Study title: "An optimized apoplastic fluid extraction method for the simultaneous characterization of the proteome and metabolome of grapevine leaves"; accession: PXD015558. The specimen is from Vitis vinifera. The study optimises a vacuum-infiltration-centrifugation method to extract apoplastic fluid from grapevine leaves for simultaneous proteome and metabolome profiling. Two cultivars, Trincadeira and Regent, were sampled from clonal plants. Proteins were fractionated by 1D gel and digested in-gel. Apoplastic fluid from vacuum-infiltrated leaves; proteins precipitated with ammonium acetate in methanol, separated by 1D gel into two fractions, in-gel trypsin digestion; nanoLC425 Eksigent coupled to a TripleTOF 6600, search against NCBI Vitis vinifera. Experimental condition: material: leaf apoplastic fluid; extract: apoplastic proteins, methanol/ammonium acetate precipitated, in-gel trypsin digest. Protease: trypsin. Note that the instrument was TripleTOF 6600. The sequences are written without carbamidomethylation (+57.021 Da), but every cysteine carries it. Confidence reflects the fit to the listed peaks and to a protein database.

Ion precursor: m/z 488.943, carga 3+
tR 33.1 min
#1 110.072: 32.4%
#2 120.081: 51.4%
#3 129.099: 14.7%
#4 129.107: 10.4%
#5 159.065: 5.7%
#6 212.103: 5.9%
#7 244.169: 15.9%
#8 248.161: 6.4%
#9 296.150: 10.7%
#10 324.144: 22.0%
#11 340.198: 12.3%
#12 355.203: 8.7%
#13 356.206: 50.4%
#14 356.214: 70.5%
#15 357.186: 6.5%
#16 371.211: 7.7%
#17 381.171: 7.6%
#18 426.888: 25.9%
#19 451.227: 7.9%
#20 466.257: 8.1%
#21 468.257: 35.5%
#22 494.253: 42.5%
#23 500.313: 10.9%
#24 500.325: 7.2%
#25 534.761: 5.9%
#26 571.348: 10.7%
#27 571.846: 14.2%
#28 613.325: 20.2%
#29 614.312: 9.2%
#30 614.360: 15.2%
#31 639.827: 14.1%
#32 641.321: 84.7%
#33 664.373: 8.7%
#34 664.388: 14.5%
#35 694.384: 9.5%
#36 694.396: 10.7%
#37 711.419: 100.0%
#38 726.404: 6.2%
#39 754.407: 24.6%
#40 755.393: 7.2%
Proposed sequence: HWGLFLPNKQPK
Est. probability: 0.99
Chemical formula: C71H105N19O15; Monoisotopic mass: 1463.8038 Da; Intensity explained: 78%; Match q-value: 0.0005; Precursor neutral mass: 1463.807 Da; Residues the ladder does not order: K9-Q10, P11-K12
Peak assignments:
| m/z | ion |
|---|---|
| 244.169 | y2 |
| 500.313 | y4 |
| 614.360 | y5 |
| 711.419 | y6 |
| 356.214 | y6++ |
| 571.348 | y10++ |
| 664.373 | y11++ |
| 324.144 | b2 |
| 381.171 | b3 |
| 494.253 | b4 |
| 641.321 | b5 |
| 754.407 | b6 |
| 129.099 | y1-H2O |
| 355.203 | y3-NH3 |
| 694.384 | y6-NH3 |
| 296.150 | a2 |
| 466.257 | a4 |
| 613.325 | a5 |
| 726.404 | a6 |
| 212.103 | PN internal |
| 340.198 | PNK internal |
| 371.211 | NKQ internal |
| 468.257 | PNKQ internal |
| 110.072 | imm H |
| 120.081 | imm F |
| 571.846 | y10++ isotope |